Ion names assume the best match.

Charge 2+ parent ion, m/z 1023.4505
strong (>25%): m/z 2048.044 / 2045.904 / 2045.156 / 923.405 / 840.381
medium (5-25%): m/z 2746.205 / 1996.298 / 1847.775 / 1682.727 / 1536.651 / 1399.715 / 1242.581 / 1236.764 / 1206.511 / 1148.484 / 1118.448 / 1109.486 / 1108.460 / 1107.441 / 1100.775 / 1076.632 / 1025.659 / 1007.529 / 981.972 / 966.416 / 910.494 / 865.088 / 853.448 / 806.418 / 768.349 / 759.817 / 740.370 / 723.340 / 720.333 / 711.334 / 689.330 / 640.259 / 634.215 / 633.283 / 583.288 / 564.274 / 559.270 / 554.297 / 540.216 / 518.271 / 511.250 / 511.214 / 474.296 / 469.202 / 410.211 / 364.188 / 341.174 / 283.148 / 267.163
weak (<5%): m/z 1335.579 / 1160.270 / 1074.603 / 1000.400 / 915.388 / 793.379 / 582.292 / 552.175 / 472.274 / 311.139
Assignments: 518.271 = y4, 689.330 = y6, 1107.441 = y9, 1206.511 = y10, 1335.579 = y11, 1682.727 = y14, 923.405 = y15²⁺, 364.188 = b3, 511.250 = b4, 582.292 = b5, 711.334 = b6, 840.381 = b7, 759.817 = y13-NH3²⁺, 564.274 = b5-H2O, 554.297 = a5
Top candidate: TVYFAEEVQ[+0.9840]C[+57.0215]EGNSFHK
Reliability: 85%
Close rivals: TVYFAEEVQC[+57.0215]EGN[+0.9840]SFHK (10%)
Too few site-determining ions to place the modification firmly.
Chemical formula: C90H128N22O31S | Error: +1.4 ppm | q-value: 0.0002 | Organism: Homo sapiens | Neutral mass: 2044.886 Da | Order not shown by the fragments: T1-V2, Q9-E11, G12-N13, S14-K17

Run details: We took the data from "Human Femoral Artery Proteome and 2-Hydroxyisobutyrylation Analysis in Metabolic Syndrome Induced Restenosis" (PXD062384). The sample is from Homo sapiens. Proteolytic enzyme: trypsin. MS used: timsTOF Pro. Multiply charged fragments may be listed at their singly charged m/z, since the data were charge-deconvoluted.